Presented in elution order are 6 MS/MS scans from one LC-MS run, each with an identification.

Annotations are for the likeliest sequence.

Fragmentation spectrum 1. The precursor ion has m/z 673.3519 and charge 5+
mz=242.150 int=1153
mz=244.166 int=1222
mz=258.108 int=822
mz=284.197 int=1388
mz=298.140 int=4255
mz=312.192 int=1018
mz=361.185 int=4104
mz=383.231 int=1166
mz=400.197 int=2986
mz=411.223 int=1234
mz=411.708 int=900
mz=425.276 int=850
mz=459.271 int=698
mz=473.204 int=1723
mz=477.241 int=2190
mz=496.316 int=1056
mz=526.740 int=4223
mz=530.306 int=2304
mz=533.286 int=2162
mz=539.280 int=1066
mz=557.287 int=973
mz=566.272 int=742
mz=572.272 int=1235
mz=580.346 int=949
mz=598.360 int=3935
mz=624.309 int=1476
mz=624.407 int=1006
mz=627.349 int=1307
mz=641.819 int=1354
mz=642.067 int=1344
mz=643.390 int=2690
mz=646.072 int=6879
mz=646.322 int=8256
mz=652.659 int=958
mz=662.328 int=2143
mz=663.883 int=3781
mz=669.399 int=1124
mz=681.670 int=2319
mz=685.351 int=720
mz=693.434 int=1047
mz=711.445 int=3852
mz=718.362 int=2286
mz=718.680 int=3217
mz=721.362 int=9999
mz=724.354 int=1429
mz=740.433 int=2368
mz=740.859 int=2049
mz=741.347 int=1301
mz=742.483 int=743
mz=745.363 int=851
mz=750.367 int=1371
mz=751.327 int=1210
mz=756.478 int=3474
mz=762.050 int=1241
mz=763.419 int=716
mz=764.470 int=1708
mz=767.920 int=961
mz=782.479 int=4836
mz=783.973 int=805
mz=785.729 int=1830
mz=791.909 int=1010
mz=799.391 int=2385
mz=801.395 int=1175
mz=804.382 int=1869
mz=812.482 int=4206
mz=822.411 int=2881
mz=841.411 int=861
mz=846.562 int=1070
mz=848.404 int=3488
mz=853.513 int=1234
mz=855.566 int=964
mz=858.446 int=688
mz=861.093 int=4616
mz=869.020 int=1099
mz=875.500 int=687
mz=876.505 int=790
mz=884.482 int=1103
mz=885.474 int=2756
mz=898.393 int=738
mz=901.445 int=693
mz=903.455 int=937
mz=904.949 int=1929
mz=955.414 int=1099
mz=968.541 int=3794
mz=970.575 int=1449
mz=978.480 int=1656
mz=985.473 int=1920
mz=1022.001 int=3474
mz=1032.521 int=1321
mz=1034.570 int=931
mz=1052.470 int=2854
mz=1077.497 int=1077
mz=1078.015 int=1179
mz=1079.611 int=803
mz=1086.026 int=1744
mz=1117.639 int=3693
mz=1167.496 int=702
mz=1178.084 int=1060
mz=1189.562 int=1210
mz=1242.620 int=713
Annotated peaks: 298.140: int. APE, 312.192: int. PTL, 383.231: b8-NH3++, 400.197: y7++, 411.223: int. LAPE, 425.276: int. PTLL, 496.316: int. PTLLA, 533.286: y5+, 539.280: int. PEALQ, 557.287: y9++, 580.346: b6-H2O+, 598.360: b6+, 652.659: y16+++, 662.328: y6+, 681.670: y17+++, 693.434: b7-H2O+, 711.445: b7+, 724.354: y18+++, 740.859: y12++, 762.050: y19+++, 764.470: b8-H2O+, 782.479: b8+, 785.729: y20+++, 799.391: y7+, 848.404: y14++, 861.093: y22+++, 904.949: y15++, 978.480: y16++, 1022.001: y17++, 1079.611: b11+, 1086.026: y18++, 1178.084: y20++, 1242.620: y10+
Interpretation: ASKPTLLAPEALQSFLSQHTEWKHEGGMIR (prob. 99%)
Modifications: none
Protein match: Putative pterin-4-alpha-carbinolamine dehydratase (MXAN_6773, Q1CXI3)
Residues: 2-31
Further peaks fit a co-eluting peptide: ITDSLAAGVGFYTPFGASSR (3+), giving 477.241: y5+, 624.309: y6+, 721.362: y7+, 822.411: y8+, 885.474: b10+, 985.473: y9+, 1189.562: y11+

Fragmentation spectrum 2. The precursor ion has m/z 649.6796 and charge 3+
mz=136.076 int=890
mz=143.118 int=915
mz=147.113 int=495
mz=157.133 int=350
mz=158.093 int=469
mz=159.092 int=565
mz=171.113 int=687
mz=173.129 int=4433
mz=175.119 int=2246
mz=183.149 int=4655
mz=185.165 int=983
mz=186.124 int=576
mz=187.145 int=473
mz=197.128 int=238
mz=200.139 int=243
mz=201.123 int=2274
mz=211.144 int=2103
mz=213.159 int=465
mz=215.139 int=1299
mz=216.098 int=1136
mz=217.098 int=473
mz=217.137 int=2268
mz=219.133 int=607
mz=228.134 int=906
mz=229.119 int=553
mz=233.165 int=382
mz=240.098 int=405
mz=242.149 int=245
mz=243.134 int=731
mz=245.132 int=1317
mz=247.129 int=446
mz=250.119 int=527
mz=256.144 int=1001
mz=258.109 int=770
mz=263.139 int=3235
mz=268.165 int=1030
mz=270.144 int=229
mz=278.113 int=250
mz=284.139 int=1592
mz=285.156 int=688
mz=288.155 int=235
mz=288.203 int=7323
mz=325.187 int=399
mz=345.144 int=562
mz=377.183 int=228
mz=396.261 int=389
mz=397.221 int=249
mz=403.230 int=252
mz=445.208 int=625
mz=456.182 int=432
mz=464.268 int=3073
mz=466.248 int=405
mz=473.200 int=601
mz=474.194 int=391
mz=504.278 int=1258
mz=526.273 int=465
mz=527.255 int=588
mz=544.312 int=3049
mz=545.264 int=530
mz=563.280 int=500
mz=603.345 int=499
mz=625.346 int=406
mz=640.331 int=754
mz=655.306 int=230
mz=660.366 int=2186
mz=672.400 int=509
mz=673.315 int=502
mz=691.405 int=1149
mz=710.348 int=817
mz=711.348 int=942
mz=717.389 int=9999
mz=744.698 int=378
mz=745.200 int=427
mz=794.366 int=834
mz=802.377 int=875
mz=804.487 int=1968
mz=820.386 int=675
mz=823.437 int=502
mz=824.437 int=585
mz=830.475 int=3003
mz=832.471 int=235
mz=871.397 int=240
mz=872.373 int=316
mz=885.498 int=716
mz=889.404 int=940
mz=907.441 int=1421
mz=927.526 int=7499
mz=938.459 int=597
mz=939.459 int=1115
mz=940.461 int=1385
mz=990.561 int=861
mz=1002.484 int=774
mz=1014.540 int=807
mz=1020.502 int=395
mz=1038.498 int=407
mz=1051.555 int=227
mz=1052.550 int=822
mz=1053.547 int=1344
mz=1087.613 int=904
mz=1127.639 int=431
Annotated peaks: 143.118: int. LG-CO, 158.093: y1-NH3+, 171.113: int. LG, 173.129: a2+, 175.119: y1+, 183.149: int. LP-CO, 201.123: b2+, 211.144: int. LP, 216.098: int. SQ, 228.134: int. LGG, 229.119: int. DL, 240.098: int. QE-H2O, 258.109: int. QE, 268.165: int. PLG, 270.144: b3-H2O+, 288.155: b3+, 288.203: y2+, 325.187: int. PLGG, 403.230: y3+, 464.268: y9++, 473.200: int. SQEQ, 504.278: y4+, 603.345: y5+, 655.306: b6-H2O+, 660.366: y6+, 673.315: b6+, 717.389: y7+, 802.377: b7-H2O+, 820.386: b7+, 830.475: y8+, 889.404: b8-H2O+, 927.526: y9+, 1002.484: b9-H2O+, 1020.502: b9+, 1127.639: y11+
Interpretation: SLSQEQFSLPLGGVTDLR (prob. 99%)
Modifications: none
Protein match: Endonuclease MutS2 (mutS2, Q1D4Q8)
Residues: 59-76

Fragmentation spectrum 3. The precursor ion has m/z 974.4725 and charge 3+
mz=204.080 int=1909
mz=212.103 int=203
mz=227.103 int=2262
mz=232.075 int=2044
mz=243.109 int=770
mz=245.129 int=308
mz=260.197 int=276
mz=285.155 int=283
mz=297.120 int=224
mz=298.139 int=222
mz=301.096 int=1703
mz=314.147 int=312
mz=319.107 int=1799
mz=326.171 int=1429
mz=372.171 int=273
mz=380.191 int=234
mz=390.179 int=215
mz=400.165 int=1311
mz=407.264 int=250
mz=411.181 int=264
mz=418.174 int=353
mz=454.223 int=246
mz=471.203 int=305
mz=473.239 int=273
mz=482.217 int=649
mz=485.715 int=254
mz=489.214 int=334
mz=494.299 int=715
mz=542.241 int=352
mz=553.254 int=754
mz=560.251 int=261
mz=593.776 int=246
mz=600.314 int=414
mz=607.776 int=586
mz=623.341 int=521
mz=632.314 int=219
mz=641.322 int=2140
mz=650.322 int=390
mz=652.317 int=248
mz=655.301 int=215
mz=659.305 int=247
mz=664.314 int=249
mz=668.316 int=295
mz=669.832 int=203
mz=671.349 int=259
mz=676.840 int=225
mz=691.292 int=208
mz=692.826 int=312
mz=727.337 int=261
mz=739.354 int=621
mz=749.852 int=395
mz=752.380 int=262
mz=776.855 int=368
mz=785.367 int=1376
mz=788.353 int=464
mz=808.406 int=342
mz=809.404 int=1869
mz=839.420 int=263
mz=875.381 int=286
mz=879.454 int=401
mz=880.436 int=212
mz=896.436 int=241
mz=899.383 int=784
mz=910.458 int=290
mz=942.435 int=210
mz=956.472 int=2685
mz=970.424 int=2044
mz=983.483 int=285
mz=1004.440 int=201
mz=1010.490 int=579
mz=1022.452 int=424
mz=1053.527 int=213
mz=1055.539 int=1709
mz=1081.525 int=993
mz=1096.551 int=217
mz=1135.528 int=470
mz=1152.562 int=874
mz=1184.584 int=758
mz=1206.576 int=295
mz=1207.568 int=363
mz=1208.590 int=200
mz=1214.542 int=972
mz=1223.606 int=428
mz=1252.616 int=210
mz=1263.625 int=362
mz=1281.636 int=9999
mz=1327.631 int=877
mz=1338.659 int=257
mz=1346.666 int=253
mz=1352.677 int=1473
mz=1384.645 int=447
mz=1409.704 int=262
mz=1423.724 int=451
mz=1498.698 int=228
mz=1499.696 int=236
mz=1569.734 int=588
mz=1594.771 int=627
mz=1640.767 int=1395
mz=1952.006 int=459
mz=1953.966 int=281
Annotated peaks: 204.080: a2+, 227.103: int. PE, 232.075: b2+, 243.109: int. GNA, 245.129: int. PF, 260.197: y2+, 285.155: int. IGN, 298.139: int. APE, 301.096: b3-H2O+, 314.147: int. GNAA, 319.107: b3+, 326.171: int. PEV, 390.179: a4+, 400.165: b4-H2O+, 407.264: y3+, 411.181: int. AMAH, 418.174: b4+, 471.203: b5-H2O+, 473.239: int. PEVF, 485.715: b10++, 489.214: b5+, 494.299: y4+, 542.241: b6-H2O+, 560.251: b6+, 600.314: int. PFIGNA, 607.776: b12++, 623.341: y5+, 632.314: y11-H2O++, 641.322: y11++, 659.305: int. PEVFGE, 664.314: b13++, 676.840: y12++, 691.292: b7+, 692.826: b14++, 749.852: b15++, 752.380: y6+, 776.855: b16-NH3++, 785.367: b16++, 809.404: y7+, 899.383: b9+, 942.435: a10+, 956.472: y8+, 970.424: b10+, 983.483: b20++, 1055.539: y9+, 1184.584: y10+, 1208.590: y23-NH3++, 1214.542: b12+, 1252.616: y24++, 1263.625: y11-H2O+, 1281.636: y11+, 1327.631: b13+, 1352.677: y12+, 1384.645: b14+, 1423.724: y13+, 1498.698: b15+, 1499.696: b15+ 13C, 1569.734: b16+, 1594.771: y15+, 1640.767: b17+
Interpretation: C[Carbamidomethyl]ASVAAMAHAPFIGNAAPEVFGEESFLK (prob. 99%)
Modifications: carbamidomethylation on C1
Protein match: Type VI secretion protein (MXAN_4808, Q1D304)
Residues: 180-207

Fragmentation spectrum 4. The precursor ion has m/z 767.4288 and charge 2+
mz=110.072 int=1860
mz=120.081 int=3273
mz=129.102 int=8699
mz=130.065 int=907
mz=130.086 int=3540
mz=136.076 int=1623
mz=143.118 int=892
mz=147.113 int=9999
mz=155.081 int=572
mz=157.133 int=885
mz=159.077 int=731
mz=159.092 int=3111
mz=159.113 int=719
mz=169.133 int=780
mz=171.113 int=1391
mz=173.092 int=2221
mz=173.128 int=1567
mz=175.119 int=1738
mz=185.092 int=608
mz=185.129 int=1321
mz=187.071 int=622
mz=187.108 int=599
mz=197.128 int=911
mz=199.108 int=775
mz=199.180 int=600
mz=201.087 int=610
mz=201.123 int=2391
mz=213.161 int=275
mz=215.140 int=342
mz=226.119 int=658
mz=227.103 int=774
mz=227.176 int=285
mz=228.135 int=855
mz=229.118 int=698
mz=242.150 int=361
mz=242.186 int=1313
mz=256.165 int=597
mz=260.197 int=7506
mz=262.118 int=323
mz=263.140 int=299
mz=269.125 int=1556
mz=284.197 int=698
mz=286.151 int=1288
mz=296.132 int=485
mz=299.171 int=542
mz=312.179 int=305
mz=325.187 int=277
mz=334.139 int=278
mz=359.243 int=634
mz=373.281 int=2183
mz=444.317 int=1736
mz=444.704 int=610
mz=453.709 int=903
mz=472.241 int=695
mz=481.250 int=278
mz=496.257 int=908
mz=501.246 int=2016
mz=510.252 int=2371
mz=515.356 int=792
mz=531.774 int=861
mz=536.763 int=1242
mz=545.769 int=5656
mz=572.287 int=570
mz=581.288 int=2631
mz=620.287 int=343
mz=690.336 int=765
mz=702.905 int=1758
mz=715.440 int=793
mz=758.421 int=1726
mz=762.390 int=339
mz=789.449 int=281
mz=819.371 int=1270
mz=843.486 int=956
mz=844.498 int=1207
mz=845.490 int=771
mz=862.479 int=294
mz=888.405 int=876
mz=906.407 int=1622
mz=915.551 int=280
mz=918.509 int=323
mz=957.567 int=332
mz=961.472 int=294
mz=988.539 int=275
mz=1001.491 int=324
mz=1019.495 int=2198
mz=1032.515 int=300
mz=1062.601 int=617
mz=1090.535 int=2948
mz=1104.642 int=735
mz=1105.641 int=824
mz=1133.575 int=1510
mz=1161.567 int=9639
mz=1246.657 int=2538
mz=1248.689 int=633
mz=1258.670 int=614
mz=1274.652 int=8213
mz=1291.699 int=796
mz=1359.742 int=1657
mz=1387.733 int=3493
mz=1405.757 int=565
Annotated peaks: 120.081: imm. F, 129.102: y1-H2O+, 130.086: y1-NH3+, 147.113: y1+, 157.133: int. LA-CO, 159.092: imm. W, 173.092: int. AE-CO, 173.128: int. SL-CO, 185.129: int. LA, 199.180: int. LL-CO, 201.087: int. AE, 201.123: int. SL, 227.176: int. LL, 242.186: y2-H2O+, 256.165: int. LAA, 260.197: y2+, 269.125: b2-NH3+, 286.151: b2+, 373.281: y3+, 444.317: y4+, 444.704: b7-H2O++, 453.709: b7++, 501.246: b8-H2O++, 510.252: b8++, 515.356: y5+, 536.763: b9-H2O++, 545.769: b9++, 572.287: b10-H2O++, 581.288: b10++, 690.336: b5+, 702.905: y12++, 758.421: p-H2O++, 819.371: b6+, 888.405: b7-H2O+, 906.407: b7+, 915.551: y9+, 1001.491: b8-H2O+, 1019.495: b8+, 1090.535: b9+, 1133.575: a10+, 1161.567: b10+, 1246.657: a11+, 1248.689: y11+, 1274.652: b11+, 1359.742: a12+, 1387.733: b12+
Interpretation: ERWFAESLAALLK (prob. 99%)
Modifications: none
Protein match: Amidohydrolase family protein (MXAN_0094, Q1DG46)
Residues: 250-262

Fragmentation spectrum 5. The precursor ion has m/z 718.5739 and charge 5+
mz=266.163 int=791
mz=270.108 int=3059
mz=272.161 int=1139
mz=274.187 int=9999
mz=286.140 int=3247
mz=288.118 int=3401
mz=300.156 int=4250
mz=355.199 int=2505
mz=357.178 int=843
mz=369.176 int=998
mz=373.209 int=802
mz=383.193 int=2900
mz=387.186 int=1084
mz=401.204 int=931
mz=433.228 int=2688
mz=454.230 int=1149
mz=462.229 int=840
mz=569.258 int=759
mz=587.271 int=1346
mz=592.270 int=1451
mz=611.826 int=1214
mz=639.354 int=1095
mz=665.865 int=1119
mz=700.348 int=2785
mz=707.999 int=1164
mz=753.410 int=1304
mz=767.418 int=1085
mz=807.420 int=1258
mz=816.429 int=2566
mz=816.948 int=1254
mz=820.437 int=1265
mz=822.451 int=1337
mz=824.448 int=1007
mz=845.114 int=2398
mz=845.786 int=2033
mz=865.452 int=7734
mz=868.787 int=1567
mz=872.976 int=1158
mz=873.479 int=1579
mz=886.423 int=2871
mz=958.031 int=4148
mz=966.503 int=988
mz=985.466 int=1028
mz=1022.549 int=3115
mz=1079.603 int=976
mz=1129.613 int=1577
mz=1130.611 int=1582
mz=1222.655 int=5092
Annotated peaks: 270.108: b3-H2O+, 272.161: int. SLA, 274.187: y2+, 286.140: int. ADV, 288.118: b3+, 300.156: int. LAD, 357.178: int. ADVA, 373.209: a4+, 383.193: b4-H2O+, 387.186: int. SLAD, 401.204: b4+, 433.228: y7++, 454.230: b5-H2O+, 569.258: b6-H2O+, 587.271: b6+, 592.270: int. PEIHD, 611.826: y10++, 639.354: y5+, 700.348: b7+, 753.410: y20+++, 807.420: y14-H2O++, 816.429: y14++, 845.114: y23+++, 865.452: y7+, 868.787: y24+++, 872.976: y15++, 873.479: y15++ 13C, 886.423: b9+, 958.031: y17++, 985.466: b10+, 1022.549: y18++, 1129.613: y20++, 1222.655: y10+
Interpretation: AESLADIADVAGAM[Oxidation]TLEGLLGSHKPFIPEIHDVR (prob. 90%)
Modifications: oxidation on M14
Protein match: Histidine ammonia-lyase (hutH, Q1D6R1)
Residues: 214-247

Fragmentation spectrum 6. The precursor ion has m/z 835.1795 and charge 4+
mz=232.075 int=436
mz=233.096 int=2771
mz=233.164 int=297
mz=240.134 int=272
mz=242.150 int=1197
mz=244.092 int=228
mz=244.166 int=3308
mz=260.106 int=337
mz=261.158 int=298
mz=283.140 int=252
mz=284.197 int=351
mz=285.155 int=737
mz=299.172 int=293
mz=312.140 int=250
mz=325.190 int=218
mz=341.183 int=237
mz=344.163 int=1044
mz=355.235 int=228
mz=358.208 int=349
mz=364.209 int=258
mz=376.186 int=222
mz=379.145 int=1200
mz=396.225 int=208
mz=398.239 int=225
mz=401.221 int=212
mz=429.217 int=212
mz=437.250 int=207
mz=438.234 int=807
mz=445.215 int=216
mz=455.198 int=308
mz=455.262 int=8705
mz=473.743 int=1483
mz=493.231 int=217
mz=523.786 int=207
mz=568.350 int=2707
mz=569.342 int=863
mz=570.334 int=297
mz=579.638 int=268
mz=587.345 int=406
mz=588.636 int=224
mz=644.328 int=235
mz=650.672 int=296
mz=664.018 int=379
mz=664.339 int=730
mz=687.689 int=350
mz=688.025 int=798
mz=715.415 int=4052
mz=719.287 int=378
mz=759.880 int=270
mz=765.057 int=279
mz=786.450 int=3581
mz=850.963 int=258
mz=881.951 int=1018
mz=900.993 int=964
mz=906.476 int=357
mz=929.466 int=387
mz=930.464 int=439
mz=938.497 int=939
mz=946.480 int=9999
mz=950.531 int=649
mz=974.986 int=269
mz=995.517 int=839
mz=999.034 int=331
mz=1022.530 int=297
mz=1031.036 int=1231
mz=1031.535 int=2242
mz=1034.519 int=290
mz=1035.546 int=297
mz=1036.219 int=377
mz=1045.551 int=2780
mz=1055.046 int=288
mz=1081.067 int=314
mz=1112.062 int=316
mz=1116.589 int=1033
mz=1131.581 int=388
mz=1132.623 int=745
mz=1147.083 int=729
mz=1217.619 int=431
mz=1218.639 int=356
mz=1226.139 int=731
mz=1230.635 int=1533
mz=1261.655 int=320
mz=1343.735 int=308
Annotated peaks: 232.075: int. C[Carbamidomethyl]A, 233.096: b2+, 233.164: int. FL-CO, 242.150: int. QL, 244.166: y2+, 260.106: int. VC[Carbamidomethyl], 261.158: int. FL, 285.155: int. GVQ, 299.172: int. LNA, 312.140: b3-H2O+, 325.190: int. LPN, 341.183: y3-NH3+, 344.163: int. PVM[Oxidation], 355.235: int. QLL, 358.208: y3+, 379.145: int. C[Carbamidomethyl]AF, 398.239: int. GVQL, 401.221: a4+, 429.217: b4+, 437.250: y4-H2O+, 438.234: y4-NH3+, 445.215: int. TPVM[Oxidation], 455.262: y4+, 473.743: y8++, 568.350: y5+, 715.415: y6+, 765.057: b21+++, 786.450: y7+, 946.480: y8+, 1045.551: y9+, 1116.589: y10+, 1147.083: b21++, 1230.635: y11+
Interpretation: MTPVM[Oxidation]C[Carbamidomethyl]GSAYKNKGVQLLLNAVC[Carbamidomethyl]AFLPNPK (prob. 90%)
Modifications: oxidation on M5, carbamidomethylation on C6 and carbamidomethylation on C23
Protein match: Elongation factor G 1 (fusA1, Q1D9P5)
Residues: 256-285

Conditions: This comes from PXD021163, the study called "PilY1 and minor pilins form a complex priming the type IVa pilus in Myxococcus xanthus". This one is from Myxococcus xanthus DK 1622. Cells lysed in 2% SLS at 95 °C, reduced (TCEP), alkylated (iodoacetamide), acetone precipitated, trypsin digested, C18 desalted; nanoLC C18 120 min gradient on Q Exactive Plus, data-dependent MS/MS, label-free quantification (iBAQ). Recorded for this sample: strain: DK1622 derivative. The digesting enzyme was trypsin.